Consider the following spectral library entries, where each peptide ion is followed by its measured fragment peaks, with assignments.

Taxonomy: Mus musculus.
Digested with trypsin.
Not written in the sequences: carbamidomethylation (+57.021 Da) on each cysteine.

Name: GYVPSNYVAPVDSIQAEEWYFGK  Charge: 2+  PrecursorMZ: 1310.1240
```
1. (126.055,174)
2. (127.040,105)
3. (129.102,188) (y1-H2O)
4. (136.076,206) (immonium Y)
5. (138.055,669)
6. (145.050,124)
7. (163.059,251)
8. (168.066,386)
9. (169.134,109)
10. (186.077,165)
11. (193.097,235) (a2)
12. (204.086,895)
13. (204.133,278) (y2)
14. (221.092,467) (b2)
15. (278.114,133)
16. (281.125,271) (internal PSN-H2O)
17. (299.134,772) (internal PSN)
18. (312.156,97) (internal PVD)
19. (316.160,143)
20. (351.203,432) (y3)
21. (365.146,101) (internal SNY)
22. (366.141,231)
23. (434.205,593)
24. (444.185,107)
25. (445.173,158) (internal EEW)
26. (462.199,1000) (internal PSNY)
27. (514.264,343) (y4)
28. (516.243,104)
29. (526.234,100)
30. (533.274,328)
31. (543.255,94)
32. (544.243,202)
33. (561.267,648) (internal PSNYV)
34. (583.252,138)
35. (587.285,177)
36. (597.268,131)
37. (601.261,174) (b6-NH3)
38. (604.310,157)
39. (614.292,93)
40. (615.276,247)
41. (632.303,481) (internal PSNYVA)
42. (640.329,123) (internal PVDSIQ)
43. (700.346,317) (y5)
44. (711.365,121)
45. (753.350,116)
46. (764.324,177) (b7-NH3)
47. (781.355,172) (b7)
48. (829.391,217) (y6)
49. (835.377,146)
50. (840.413,102)
51. (852.407,193)
52. (880.412,130) (b8)
53. (958.429,203) (y7)
54. (969.452,212)
55. (1029.473,233) (y8)
56. (1140.522,135)
57. (1155.529,105)
58. (1157.526,229) (y9)
59. (1357.632,138) (y11)
60. (1358.652,149)
61. (1472.672,99) (y12)
62. (1668.791,821) (y14)
63. (1739.826,486) (y15)
64. (1838.889,136) (y16)
```
Reliability: 0.99

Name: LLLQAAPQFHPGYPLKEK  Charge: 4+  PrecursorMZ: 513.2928
```
1. (101.071,185) (immonium Q)
2. (102.055,189) (immonium E)
3. (110.072,350) (immonium H)
4. (115.087,194)
5. (120.081,613) (immonium F)
6. (129.102,691) (y1-H2O)
7. (130.086,167) (y1-NH3)
8. (131.118,300)
9. (136.076,245) (immonium Y)
10. (147.112,340) (y1)
11. (155.081,142) (internal PG)
12. (159.113,197)
13. (175.119,114)
14. (185.128,85)
15. (187.107,88)
16. (191.118,150)
17. (199.180,1000) (a2)
18. (200.102,120) (internal QA)
19. (201.123,145)
20. (219.114,213)
21. (225.123,156)
22. (226.118,305) (internal PQ)
23. (227.175,665) (b2)
24. (240.134,87) (internal AAP)
25. (242.150,372) (internal LQ)
26. (244.092,128)
27. (258.147,160) (y2-H2O)
28. (268.165,135)
29. (276.154,125) (y2)
30. (285.135,97) (internal FH)
31. (305.182,129)
32. (313.188,166) (internal LQA)
33. (339.240,230) (internal PLK)
34. (357.177,257)
35. (367.236,182)
36. (373.187,116) (internal PQF)
37. (404.250,94) (y3)
38. (406.228,133)
39. (426.273,86) (internal LLQA)
40. (466.265,278) (y8++)
41. (480.926,380) (y12+++)
42. (481.260,382) (y12+++ M+1)
43. (482.252,136)
44. (485.342,96)
45. (495.330,156)
46. (510.247,228) (internal PQFH)
47. (535.273,186)
48. (539.355,96) (b5)
49. (564.968,137)
50. (575.284,272)
51. (614.386,359) (y5)
52. (646.304,160)
53. (647.830,109)
54. (664.316,687) (internal PQFHPG)
55. (720.884,725) (y12++)
56. (756.908,124)
57. (763.384,219)
58. (791.915,179) (y14++)
59. (827.383,107)
60. (834.471,119) (y7)
61. (850.417,289)
62. (931.520,633) (y8)
63. (1068.597,85)
64. (1215.650,89) (y10)
```
Reliability: 0.99

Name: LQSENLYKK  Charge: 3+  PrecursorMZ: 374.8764
```
1. (101.072,50) (immonium Q)
2. (102.055,82) (immonium E)
3. (104.053,54)
4. (110.072,60)
5. (120.081,114)
6. (126.055,66)
7. (129.102,882) (y1-H2O)
8. (130.087,318) (y1-NH3)
9. (131.118,149)
10. (136.076,167) (immonium Y)
11. (147.113,1000) (y1)
12. (171.077,68)
13. (173.128,168)
14. (175.119,241)
15. (183.112,75)
16. (189.087,146)
17. (199.071,70)
18. (200.139,82)
19. (201.123,238)
20. (204.133,66)
21. (212.111,62)
22. (217.081,95)
23. (217.137,63)
24. (225.124,58) (b2-NH3)
25. (226.118,72)
26. (228.134,161)
27. (229.117,61)
28. (229.139,183)
29. (242.150,61) (b2)
30. (244.130,75)
31. (245.132,113)
32. (258.145,62)
33. (260.197,58)
34. (261.155,196)
35. (262.159,345)
36. (273.128,45)
37. (275.208,116) (y2)
38. (276.155,111)
39. (289.162,57)
40. (292.164,96)
41. (331.125,45) (internal SEN)
42. (340.207,113)
43. (347.204,62)
44. (348.207,63)
45. (357.227,57)
46. (358.216,139)
47. (438.271,137) (y3)
48. (441.239,78) (y7++)
49. (442.153,62)
50. (448.251,220)
51. (449.254,273)
52. (496.263,104) (y8-H2O++)
53. (496.756,181) (y8-NH3++)
54. (547.320,139)
55. (548.322,309)
56. (551.351,73) (y4)
57. (554.260,45) (b5-H2O)
58. (555.244,69) (b5-NH3)
59. (617.343,43)
60. (634.347,105)
61. (635.353,454)
62. (648.374,56) (y5-NH3)
63. (650.318,39)
64. (665.396,129) (y5)
```
Reliability: 0.99